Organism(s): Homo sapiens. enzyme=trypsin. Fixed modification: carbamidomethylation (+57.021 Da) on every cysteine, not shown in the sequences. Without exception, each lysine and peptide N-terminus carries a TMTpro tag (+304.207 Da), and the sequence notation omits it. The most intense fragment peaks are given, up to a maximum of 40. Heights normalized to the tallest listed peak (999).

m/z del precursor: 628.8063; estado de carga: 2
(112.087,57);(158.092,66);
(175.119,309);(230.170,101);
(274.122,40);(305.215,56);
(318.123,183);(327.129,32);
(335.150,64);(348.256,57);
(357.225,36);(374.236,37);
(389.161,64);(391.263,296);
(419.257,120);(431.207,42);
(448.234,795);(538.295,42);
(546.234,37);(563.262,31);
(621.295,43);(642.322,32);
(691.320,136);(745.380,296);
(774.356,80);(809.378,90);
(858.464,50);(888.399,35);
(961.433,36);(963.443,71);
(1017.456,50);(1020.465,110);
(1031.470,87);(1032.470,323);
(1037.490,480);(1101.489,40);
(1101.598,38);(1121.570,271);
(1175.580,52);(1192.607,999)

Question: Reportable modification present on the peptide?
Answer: Yes - oxidation on M2.

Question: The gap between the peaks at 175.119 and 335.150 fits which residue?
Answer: Gap: 160.031 | Match: cysteine (C) with carbamidomethylation | Residue mass: 160.031

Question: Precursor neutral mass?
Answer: 1255.598 Da; that is (m/z − 1.00728) times 2.

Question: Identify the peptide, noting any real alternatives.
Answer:
#1 NM(+15.99)GADLCR | confident, 99%

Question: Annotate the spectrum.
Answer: y1 (175.119); y2 (335.150); y3 (448.234); y4 (563.262); y6 (691.320); b1 (419.257); b5 (809.378); y1-NH3 (158.092); y2-NH3 (318.123); y3-NH3 (431.207); y4-NH3 (546.234); y7-CH4SO (774.356); b5-CH4SO (745.380); b6-CH4SO (858.464); a1 (391.263); a2 (538.295); immonium R-NH3 (112.087); intact tag (305.215)

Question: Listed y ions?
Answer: y1, y2, y3, y4 and y6.